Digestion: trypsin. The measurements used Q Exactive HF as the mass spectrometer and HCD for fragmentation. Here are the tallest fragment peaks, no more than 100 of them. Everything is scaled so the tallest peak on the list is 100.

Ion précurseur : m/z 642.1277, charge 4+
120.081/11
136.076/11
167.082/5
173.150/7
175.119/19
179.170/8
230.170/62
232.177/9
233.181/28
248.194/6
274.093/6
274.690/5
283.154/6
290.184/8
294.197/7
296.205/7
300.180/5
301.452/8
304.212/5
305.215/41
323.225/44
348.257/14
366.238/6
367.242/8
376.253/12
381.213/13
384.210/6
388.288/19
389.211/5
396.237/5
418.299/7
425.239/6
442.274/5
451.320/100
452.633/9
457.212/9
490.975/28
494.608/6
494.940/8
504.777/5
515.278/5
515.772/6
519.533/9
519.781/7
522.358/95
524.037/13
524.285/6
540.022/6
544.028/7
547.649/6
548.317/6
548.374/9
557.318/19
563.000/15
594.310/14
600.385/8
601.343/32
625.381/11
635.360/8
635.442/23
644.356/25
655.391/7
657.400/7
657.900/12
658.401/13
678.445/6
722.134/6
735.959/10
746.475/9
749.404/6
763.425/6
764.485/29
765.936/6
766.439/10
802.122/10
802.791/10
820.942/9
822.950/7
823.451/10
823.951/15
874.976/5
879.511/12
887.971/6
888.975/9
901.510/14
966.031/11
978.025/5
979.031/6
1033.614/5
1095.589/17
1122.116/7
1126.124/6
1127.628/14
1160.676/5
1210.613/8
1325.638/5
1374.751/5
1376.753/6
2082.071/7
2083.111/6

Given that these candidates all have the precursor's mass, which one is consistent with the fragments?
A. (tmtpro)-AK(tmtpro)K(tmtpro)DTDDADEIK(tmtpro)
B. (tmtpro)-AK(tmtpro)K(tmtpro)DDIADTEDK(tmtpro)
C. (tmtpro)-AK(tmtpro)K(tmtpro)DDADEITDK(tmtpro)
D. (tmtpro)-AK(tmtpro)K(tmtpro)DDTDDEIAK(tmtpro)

(tmtpro)-AK(tmtpro)K(tmtpro)DDTDDEIAK(tmtpro), listed as D.

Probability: 0.99
Matched peaks:
305.215	tag ion
348.257	a1
376.253	b1
451.320	y1
452.633	b4³⁺
490.975	b5³⁺
522.358	y2
548.317	y11⁴⁺
563.000	b7³⁺
601.343	b8³⁺
635.442	y3
644.356	b9³⁺
678.445	b4²⁺
735.959	b5²⁺
746.475	y4-H2O
764.485	y4
879.511	y5
901.510	b8²⁺
966.031	b9²⁺
1095.589	y7
1210.613	y8
1325.638	y9